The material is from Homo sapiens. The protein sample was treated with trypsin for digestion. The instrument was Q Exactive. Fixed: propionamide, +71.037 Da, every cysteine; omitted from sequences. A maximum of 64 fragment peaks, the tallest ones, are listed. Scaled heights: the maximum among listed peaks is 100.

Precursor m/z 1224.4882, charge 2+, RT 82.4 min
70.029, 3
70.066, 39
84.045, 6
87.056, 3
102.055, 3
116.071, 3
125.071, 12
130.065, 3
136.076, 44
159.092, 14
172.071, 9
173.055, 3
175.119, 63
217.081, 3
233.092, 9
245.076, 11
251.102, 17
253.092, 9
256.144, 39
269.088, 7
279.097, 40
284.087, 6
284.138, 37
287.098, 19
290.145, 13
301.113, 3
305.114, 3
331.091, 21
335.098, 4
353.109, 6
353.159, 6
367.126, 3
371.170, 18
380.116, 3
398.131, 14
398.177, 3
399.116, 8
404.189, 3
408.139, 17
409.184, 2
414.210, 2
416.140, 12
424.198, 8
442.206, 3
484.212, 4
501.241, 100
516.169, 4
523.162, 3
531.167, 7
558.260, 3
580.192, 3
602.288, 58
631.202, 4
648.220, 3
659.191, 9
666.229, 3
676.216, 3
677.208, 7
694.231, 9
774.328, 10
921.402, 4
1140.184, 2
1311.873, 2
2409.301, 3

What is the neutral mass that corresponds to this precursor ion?
Subtract 1.00728 from the m/z and multiply the result by 2: 2446.962 Da.

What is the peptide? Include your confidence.
YDEN(deam)GNPWSAYGGDFGDTPNDR (99%)

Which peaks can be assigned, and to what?
175.119 = y1 +R; 290.145 = y2 +D; 404.189 = y3 +N; 501.241 = y4 +P; 602.288 = y5 +T; 774.328 = y7 +GD; 921.402 = y8 +F; 279.097 = b2 +YD; 408.139 = b3 +E; 523.162 = b4 +N(deam); 580.192 = b5 +G; 694.231 = b6 +N; 484.212 = y4-17; 676.216 = b6-18; 677.208 = b6-17; 251.102 = a2; 172.071 = internal-GN; 173.055 = internal-N(deam)G; 217.081 = internal-DT; 245.076 = internal-DE; 256.144 = internal-PW-28; 284.138 = internal-PW; 287.098 = internal-N(deam)GN; 353.159 = internal-PWS-18; 371.170 = internal-PWS; 416.140 = internal-EN(deam)GN; 442.206 = internal-PWSA; 70.066 = imm(P); 84.045 = imm(E-18); 87.056 = imm(N); 102.055 = imm(E); 136.076 = imm(Y); 159.092 = imm(W)

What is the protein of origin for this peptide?
Beta-galactosidase (lacZ, P00722, Escherichia coli), residues 579 to 600.

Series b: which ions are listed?
b2, b3, b4, b5 and b6.

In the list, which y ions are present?
y1, y2, y3, y4, y5, y7 and y8.

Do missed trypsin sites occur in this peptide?
No.